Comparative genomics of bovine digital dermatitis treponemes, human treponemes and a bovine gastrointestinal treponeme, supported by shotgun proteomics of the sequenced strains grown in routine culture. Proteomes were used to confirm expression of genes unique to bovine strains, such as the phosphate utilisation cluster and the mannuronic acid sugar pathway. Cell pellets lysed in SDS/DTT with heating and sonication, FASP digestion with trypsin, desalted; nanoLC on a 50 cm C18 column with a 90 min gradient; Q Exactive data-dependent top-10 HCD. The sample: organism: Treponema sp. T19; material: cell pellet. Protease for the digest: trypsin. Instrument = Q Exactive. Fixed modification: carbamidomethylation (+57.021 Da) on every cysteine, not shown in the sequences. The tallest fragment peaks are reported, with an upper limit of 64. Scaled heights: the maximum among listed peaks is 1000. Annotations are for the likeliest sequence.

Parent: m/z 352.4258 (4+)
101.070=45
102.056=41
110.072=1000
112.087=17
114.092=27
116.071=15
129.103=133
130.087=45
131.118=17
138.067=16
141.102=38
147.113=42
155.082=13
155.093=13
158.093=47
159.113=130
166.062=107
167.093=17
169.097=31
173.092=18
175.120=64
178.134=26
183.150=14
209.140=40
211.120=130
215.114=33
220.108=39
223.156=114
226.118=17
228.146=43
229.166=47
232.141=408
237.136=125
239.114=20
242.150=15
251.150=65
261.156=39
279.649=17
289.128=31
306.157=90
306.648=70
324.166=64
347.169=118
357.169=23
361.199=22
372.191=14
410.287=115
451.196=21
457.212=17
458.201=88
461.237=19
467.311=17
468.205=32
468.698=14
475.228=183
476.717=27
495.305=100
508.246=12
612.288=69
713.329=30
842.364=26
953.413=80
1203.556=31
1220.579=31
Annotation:
y1 175.120
y2 232.141
y3 347.169
y4 475.228
y5 612.288
y5^2 306.648
y6 713.329
y6^2 357.169
y10 1220.579
b3 324.166
y1-NH3 158.093
y2-NH3 215.114
y4-H2O 457.212
y4-NH3 458.201
y8-NH3 953.413
y8-H2O^2 476.717
y10-NH3 1203.556
b2-H2O 169.097
b3-H2O 306.157
a2 159.113
internal VH-CO 209.140
internal TH-CO 211.120
internal HI-CO 223.156
internal VH 237.136
internal TH 239.114
internal IQ 242.150
internal HI 251.150
immonium Q 101.070
immonium E 102.056
immonium H 110.072
immonium R-NH3 112.087
Proposed peptides:
1. SVHIQETHQDGR (0.99)
Calculated monoisotopic mass: 1405.6698 Da; Mass error: +3.0 ppm; Bond coverage: 8 of 11; Precursor neutral mass: 1405.674 Da; Residues the ladder does not order: S1-V2, I4-E6